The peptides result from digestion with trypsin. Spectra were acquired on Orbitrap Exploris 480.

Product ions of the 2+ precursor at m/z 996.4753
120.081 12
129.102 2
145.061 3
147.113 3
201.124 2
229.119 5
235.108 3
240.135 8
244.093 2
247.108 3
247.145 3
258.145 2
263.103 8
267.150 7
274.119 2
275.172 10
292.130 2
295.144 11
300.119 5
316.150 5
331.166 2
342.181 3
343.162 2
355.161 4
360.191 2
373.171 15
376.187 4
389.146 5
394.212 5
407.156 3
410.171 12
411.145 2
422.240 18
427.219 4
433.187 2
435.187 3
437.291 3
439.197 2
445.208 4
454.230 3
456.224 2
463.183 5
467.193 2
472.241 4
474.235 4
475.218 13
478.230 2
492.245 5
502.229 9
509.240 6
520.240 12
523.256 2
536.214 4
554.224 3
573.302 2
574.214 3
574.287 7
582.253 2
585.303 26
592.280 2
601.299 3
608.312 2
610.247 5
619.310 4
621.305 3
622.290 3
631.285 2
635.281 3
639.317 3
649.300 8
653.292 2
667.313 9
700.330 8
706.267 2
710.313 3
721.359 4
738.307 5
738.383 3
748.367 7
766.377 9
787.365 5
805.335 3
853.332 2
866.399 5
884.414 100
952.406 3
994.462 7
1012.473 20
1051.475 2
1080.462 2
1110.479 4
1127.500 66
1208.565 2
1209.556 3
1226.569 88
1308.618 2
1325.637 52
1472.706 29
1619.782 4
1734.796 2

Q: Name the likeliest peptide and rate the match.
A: GSLDFFVVDQPSDYFGAK
How sure: almost certain, 99%

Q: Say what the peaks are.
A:
ion	m/z
imm F	120.081
y1-H2O	129.102
b2	145.061
y1	147.113
y2-NH3	201.124
internal LD	229.119
internal DF-CO	235.108
b3-H2O	240.135
internal DQ	244.093
internal FV	247.145
b3	258.145
internal DF	263.103
internal FF-CO	267.150
y3	275.172
internal FF	295.144
internal PSD	300.119
internal SLD	316.150
internal VDQ	343.162
b4-H2O	355.161
b4	373.171
internal LDF	376.187
internal FFV	394.212
internal DFF	410.171
y4	422.240
internal YFGA	439.197
internal PSDY	463.183
a5	492.245
b5-H2O	502.229
internal DFFV	509.240
b5	520.240
internal LDFF	523.256
y5	585.303
internal PSDYF	610.247
a6	639.317
b6-H2O	649.300
b6	667.313
y6	700.330
a7	738.383
b7-H2O	748.367
b7	766.377
y7	787.365
y8-H2O	866.399
y8	884.414
y9-H2O	994.462
y9	1012.473
y10-NH3	1110.479
y10	1127.500
y11-H2O	1208.565
y11	1226.569
y12-NH3	1308.618
y12	1325.637
y13	1472.706
y14	1619.782
y15	1734.796

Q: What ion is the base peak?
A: The ion at m/z 884.414 is y8, corresponding to the last 8 residues (PSDYFGAK), charge 1+.